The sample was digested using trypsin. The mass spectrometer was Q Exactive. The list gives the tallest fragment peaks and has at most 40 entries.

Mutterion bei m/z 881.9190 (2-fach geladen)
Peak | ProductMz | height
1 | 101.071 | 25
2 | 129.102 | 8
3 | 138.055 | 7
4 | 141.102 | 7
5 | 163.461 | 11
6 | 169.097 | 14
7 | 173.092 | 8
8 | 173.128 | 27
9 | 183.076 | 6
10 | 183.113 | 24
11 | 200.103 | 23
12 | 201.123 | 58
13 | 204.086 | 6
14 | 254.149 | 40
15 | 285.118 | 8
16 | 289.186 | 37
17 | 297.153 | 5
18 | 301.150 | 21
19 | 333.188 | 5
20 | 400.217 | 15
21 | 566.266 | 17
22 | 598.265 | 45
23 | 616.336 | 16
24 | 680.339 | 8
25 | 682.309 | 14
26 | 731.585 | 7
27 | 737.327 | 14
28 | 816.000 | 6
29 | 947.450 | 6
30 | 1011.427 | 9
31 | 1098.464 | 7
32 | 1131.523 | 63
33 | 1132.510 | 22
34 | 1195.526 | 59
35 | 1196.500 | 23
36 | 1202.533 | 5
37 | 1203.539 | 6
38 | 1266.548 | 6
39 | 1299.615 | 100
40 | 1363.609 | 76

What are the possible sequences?
VTAQPAPSSEDLSM[Oxidation]ASR, near certain

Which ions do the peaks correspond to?
101.071 is Imm-Q | 141.102 is int PA-CO | 169.097 is int PA | 173.092 is int TA | 173.128 is a2 | 183.113 is b2-H2O | 200.103 is int AQ | 201.123 is b2 | 254.149 is b3-H2O | 297.153 is int AQP | 301.150 is int TAQ | 333.188 is y3 | 400.217 is b4 | 566.266 is y11-CH4SO++ | 598.265 is y11++ | 616.336 is y6-CH4SO | 680.339 is y6 | 682.309 is y13++ | 737.327 is y14-H2O++ | 1011.427 is y9 | 1098.464 is y10 | 1131.523 is y11-CH4SO | 1195.526 is y11 | 1266.548 is y12 | 1299.615 is y13-CH4SO | 1363.609 is y13